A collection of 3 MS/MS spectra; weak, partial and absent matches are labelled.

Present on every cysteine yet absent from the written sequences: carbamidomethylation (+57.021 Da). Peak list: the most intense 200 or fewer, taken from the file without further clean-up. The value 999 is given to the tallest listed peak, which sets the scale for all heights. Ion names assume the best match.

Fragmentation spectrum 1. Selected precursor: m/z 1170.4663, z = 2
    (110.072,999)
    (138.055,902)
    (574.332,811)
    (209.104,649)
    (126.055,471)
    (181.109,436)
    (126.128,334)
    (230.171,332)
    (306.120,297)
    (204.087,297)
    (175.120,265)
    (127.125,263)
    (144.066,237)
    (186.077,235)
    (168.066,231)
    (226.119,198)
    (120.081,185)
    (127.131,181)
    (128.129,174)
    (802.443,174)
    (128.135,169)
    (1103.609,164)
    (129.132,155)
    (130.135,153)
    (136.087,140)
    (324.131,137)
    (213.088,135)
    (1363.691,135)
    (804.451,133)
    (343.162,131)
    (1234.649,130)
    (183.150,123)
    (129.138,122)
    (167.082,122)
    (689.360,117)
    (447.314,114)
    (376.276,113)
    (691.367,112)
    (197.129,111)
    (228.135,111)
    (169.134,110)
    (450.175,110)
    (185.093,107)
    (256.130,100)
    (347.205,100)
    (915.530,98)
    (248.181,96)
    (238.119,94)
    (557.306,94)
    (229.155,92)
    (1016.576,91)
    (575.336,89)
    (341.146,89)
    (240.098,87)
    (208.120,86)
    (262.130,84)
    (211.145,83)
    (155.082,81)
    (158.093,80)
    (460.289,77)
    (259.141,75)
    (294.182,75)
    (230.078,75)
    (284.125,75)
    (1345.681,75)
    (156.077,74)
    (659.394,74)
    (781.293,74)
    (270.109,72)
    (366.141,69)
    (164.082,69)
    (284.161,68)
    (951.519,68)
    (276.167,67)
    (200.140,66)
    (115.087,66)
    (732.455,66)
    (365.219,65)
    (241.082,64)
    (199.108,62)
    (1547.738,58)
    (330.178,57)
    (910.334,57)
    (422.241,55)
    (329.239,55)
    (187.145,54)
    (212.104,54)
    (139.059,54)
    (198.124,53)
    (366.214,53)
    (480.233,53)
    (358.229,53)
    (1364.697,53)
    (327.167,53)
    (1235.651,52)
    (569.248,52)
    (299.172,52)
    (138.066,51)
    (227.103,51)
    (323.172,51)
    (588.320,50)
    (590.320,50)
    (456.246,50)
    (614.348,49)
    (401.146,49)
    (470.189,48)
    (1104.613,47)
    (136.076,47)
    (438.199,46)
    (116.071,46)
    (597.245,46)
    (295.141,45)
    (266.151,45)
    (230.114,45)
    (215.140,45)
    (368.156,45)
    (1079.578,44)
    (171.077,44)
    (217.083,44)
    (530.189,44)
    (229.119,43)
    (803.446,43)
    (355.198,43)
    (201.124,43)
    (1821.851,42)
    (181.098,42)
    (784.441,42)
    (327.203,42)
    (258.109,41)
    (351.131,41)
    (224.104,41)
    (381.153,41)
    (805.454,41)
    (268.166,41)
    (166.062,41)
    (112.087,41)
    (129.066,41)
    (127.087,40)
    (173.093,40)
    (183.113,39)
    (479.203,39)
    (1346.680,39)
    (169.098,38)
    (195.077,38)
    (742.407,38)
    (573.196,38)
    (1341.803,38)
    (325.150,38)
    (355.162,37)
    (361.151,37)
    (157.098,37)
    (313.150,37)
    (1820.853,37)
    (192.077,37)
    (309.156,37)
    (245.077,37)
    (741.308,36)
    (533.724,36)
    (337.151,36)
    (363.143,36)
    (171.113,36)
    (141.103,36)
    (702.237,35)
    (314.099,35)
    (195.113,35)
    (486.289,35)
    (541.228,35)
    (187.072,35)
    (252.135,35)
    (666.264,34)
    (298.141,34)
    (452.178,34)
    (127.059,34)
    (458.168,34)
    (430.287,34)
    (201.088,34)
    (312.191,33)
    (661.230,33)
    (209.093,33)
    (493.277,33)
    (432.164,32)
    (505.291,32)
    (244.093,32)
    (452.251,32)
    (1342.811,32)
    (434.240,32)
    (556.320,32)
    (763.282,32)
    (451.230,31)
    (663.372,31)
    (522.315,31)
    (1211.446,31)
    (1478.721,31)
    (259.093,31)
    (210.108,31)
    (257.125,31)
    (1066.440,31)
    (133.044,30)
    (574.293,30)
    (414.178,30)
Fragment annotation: 175.120 is y1 | 276.167 is y2 | 347.205 is y3 | 460.289 is y4 | 574.332 is y5 | 689.360 is y6 | 802.443 is y7 | 915.530 is y8 | 1016.576 is y9 | 1103.609 is y10 | 1234.649 is y11 | 1363.691 is y12 | 1478.721 is y13 | 209.104 is b2 | 324.131 is b3 | 381.153 is b4 | 158.093 is y1-NH3 | 259.141 is y2-NH3 | 330.178 is y3-NH3 | 556.320 is y5-H2O | 557.306 is y5-NH3 | 1345.681 is y12-H2O | 1547.738 is y14-H3PO4 | 306.120 is b3-H2O | 363.143 is b4-H2O | 450.175 is b5-H3PO4 | 597.245 is b6-H3PO4 | 181.109 is a2 | 244.093 is int ADG | 299.172 is int NLA | 343.162 is int LDN | 456.246 is int ILDN | 110.072 is imm H | 112.087 is imm R-NH3 | 120.081 is imm F | 210.108 is b2+i | 575.336 is y5+i | 803.446 is y7+i | 1104.613 is y10+i | 1235.651 is y11+i | 1346.680 is y12-H2O+i | 1364.697 is y12+i
Candidate peptides: {"HADGS[Phospho]FS[Phospho]DEMSTILDNLATR": "99%"}

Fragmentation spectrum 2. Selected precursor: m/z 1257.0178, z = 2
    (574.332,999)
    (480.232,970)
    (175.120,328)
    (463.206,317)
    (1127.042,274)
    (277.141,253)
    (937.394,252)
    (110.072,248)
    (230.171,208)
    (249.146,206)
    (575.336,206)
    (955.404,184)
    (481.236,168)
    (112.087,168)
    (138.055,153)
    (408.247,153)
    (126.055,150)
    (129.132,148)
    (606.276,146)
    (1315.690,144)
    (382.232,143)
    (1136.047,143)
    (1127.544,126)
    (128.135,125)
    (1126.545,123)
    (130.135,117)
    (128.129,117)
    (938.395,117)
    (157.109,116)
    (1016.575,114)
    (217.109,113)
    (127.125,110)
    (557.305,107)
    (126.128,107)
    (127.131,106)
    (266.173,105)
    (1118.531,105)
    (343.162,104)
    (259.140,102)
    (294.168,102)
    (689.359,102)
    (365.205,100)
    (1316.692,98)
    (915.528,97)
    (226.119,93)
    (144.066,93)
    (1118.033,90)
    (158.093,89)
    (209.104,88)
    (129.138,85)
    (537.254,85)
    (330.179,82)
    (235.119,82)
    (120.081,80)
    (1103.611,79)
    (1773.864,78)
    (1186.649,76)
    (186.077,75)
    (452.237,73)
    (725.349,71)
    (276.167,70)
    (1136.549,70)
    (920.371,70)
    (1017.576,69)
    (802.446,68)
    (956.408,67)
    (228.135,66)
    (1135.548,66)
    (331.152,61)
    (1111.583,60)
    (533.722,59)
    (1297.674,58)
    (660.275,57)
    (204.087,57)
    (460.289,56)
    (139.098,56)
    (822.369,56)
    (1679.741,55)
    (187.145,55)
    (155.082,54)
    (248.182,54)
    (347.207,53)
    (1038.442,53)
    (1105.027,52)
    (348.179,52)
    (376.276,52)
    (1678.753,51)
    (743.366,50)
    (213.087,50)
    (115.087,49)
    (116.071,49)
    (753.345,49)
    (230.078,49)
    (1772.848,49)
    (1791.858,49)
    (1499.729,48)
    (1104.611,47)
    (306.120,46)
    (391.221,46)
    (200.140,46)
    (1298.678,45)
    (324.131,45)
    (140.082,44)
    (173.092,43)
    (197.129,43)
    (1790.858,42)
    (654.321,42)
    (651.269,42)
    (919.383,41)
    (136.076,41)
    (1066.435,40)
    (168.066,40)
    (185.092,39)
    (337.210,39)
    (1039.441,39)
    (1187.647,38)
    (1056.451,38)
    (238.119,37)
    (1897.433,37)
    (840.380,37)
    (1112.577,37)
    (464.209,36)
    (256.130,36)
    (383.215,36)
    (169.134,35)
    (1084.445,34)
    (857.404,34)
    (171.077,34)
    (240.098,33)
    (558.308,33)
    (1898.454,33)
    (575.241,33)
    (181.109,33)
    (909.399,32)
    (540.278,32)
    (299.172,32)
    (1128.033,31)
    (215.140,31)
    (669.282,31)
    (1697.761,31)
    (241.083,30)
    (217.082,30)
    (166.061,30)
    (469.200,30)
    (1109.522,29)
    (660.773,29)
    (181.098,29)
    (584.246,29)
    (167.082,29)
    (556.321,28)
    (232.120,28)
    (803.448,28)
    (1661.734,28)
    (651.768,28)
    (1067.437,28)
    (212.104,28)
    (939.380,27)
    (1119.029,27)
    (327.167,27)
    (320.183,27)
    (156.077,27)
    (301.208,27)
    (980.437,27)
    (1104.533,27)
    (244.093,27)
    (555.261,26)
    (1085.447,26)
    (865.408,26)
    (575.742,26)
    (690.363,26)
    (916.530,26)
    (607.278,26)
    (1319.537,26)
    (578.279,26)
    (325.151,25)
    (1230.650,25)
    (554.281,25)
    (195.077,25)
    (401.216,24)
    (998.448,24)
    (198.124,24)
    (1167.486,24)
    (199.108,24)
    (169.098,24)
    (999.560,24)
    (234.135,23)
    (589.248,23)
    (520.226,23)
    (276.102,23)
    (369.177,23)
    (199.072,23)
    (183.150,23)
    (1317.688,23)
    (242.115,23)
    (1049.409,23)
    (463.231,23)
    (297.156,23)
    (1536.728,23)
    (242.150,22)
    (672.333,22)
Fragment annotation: nothing assigned
Candidate peptides: unknown

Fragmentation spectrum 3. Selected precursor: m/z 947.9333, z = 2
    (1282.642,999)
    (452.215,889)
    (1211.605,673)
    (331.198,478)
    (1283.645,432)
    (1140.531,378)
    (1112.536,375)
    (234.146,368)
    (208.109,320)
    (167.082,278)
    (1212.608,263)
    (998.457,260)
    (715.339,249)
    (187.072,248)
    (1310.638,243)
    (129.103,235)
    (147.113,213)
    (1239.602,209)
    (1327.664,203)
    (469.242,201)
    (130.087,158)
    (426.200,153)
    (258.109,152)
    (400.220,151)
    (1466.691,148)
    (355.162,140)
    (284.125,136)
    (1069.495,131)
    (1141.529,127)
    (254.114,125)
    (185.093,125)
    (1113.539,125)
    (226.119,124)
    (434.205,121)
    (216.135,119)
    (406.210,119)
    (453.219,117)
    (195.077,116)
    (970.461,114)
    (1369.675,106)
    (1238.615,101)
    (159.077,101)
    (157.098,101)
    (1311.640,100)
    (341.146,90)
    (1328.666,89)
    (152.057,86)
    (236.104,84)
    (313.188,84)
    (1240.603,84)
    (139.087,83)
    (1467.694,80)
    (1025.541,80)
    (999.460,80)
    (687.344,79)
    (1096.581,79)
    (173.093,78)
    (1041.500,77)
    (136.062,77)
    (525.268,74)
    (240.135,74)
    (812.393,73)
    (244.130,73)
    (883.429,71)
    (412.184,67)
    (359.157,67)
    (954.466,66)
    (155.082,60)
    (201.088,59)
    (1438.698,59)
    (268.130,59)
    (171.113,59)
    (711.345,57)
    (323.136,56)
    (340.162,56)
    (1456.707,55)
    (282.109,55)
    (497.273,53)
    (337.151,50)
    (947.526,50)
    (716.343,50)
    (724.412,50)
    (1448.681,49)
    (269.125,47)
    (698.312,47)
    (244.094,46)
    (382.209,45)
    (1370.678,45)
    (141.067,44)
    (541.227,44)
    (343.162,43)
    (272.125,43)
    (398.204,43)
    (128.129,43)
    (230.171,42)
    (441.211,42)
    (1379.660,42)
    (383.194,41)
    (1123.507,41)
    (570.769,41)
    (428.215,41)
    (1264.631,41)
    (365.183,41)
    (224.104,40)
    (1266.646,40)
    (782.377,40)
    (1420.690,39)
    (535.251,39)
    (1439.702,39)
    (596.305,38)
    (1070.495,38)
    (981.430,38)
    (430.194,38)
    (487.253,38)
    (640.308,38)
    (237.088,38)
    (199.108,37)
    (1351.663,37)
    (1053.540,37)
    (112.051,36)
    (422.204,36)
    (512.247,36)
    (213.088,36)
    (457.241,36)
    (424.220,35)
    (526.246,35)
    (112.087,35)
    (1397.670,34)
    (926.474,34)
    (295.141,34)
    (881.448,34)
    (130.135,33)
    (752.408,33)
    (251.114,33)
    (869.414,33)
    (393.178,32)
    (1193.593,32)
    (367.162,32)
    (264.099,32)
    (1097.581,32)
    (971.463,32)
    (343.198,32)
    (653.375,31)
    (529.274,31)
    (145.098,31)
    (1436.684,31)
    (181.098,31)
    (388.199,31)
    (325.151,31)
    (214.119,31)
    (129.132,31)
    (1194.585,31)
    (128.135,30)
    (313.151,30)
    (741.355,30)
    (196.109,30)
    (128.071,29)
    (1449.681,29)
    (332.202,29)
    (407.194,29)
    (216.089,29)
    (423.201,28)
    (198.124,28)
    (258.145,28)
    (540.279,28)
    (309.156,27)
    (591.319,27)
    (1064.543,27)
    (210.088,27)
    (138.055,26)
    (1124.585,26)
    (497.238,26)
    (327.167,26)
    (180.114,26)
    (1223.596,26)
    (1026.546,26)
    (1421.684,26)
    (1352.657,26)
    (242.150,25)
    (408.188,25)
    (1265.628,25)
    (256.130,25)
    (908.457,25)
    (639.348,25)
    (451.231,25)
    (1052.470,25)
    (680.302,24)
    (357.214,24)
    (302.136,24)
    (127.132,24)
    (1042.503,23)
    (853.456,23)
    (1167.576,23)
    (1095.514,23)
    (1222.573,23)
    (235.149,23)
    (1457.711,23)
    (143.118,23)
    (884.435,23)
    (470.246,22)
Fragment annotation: 147.113 is y1 | 234.146 is y2 | 331.198 is y3 | 187.072 is b2 | 258.109 is b3 | 359.157 is b4 | 430.194 is b5 | 715.339 is b7 | 812.393 is b8 | 869.414 is b9 | 998.457 is b10 | 1069.495 is b11 | 535.251 is b11(2+) | 1140.531 is b12 | 570.769 is b12(2+) | 1239.602 is b13 | 1310.638 is b14 | 1397.670 is b15 | 129.103 is y1-H2O | 130.087 is y1-NH3 | 216.135 is y2-H2O | 313.188 is y3-H2O | 400.220 is y4-H3PO4 | 487.253 is y5-H3PO4 | 341.146 is b4-H2O | 412.184 is b5-H2O | 541.227 is b6-H2O | 698.312 is b7-NH3 | 981.430 is b10-NH3 | 1052.470 is b11-NH3 | 526.246 is b11-H2O(2+) | 1123.507 is b12-NH3 | 1222.573 is b13-NH3 | 1379.660 is b15-H2O | 1466.691 is b16-H3PO4 | 782.377 is b17-H3PO4(2+) | 159.077 is a2 | 687.344 is a7 | 970.461 is a10 | 1041.500 is a11 | 1112.536 is a12 | 1211.605 is a13 | 1282.642 is a14 | 1369.675 is a15 | 226.119 is int ATA-H2O | 240.135 is int VAS-H2O | 242.150 is int AAV | 244.130 is int ATA | 254.114 is int EAA-H2O | 258.145 is int VAS | 272.125 is int EAA | 284.125 is int PGE | 302.136 is int EAT | 355.162 is int PGEA | 426.200 is int PGEAA | 525.268 is int PGEAAV | 112.087 is imm R-NH3 | 235.149 is y2+i | 332.202 is y3+i | 716.343 is b7+i | 971.463 is a10+i | 999.460 is b10+i | 1042.503 is a11+i | 1070.495 is b11+i | 1113.539 is a12+i | 1141.529 is b12+i | 1212.608 is a13+i | 1223.596 is b13-NH3+i | 1240.603 is b13+i | 1283.645 is a14+i | 1311.640 is b14+i | 1370.678 is a15+i | 1467.694 is b16-H3PO4+i
Candidate peptides: {"GEATAERPGEAAVASS[Phospho]PSK": "95%"}

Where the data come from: This sample is of Mus musculus origin. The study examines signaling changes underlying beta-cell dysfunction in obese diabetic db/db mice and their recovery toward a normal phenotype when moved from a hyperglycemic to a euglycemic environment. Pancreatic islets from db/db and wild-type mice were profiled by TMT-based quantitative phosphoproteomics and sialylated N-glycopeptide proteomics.